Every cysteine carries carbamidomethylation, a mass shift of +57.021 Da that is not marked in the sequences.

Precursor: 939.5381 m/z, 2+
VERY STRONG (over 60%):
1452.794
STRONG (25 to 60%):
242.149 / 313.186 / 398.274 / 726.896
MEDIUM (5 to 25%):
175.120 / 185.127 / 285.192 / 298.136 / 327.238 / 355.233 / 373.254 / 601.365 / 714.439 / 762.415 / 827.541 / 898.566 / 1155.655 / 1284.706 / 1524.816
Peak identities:
1452.79,y13
242.15,b3
313.19,internal AGLA
726.90,y13^2
327.24,a4
355.23,b4
1155.66,y10
898.57,y8
601.37,y5
175.12,y1
827.54,y7
714.44,y6
762.42,y14^2
1284.71,y11
373.25,y3
298.14,internal PAE
185.13,b2
Assignment: LAGLAPAEQEALLLDVVR (prob. 99%)
Modifications: none
Chemical formula: C84H144N22O26
Explained intensity: 88%
Organism: Amycolatopsis mediterranei
Measured neutral mass: 1877.062 Da

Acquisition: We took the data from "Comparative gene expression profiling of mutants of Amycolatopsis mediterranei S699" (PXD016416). The sample under study is from Amycolatopsis mediterranei S699. Conditions of this sample: material: cells. The sample was digested using trypsin. Instrument: Q Exactive.